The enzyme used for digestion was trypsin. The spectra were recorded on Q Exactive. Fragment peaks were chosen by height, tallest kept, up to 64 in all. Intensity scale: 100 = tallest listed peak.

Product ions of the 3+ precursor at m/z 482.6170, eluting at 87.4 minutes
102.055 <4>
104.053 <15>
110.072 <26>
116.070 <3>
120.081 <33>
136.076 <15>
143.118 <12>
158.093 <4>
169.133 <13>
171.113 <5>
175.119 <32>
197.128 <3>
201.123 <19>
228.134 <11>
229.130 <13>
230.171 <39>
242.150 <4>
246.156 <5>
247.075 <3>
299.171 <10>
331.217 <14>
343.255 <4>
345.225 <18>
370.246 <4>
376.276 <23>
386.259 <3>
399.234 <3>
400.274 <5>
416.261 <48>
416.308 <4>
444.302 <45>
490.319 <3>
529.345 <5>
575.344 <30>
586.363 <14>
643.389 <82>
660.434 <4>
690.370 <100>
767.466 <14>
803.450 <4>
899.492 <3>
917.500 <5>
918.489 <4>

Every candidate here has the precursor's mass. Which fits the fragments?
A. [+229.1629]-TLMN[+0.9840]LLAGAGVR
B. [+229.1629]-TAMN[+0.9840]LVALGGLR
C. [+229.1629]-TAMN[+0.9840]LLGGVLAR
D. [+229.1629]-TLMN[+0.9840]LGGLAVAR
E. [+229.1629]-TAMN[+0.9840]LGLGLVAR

Option D: [+229.1629]-TLMN[+0.9840]LGGLAVAR.

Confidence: almost certain, 99%
Assigned peaks:
b4	690.370
y7	643.389
y4	416.261
b2	444.302
intact tag	230.171
y1	175.119
b3	575.344
y3	345.225
immonium M	104.053
b1	331.217
y6	586.363
y2-17	229.130
internal-LG-28	143.118
internal-LGG	228.134
internal-GGLA	299.171
y2	246.156
y5	529.345
internal-LG	171.113
b7	917.500
y1-17	158.093
b5	803.450
a2	416.308
internal-GLA	242.150
internal-MN[+0.9840]	247.075
b7-18	899.492
y4-17	399.234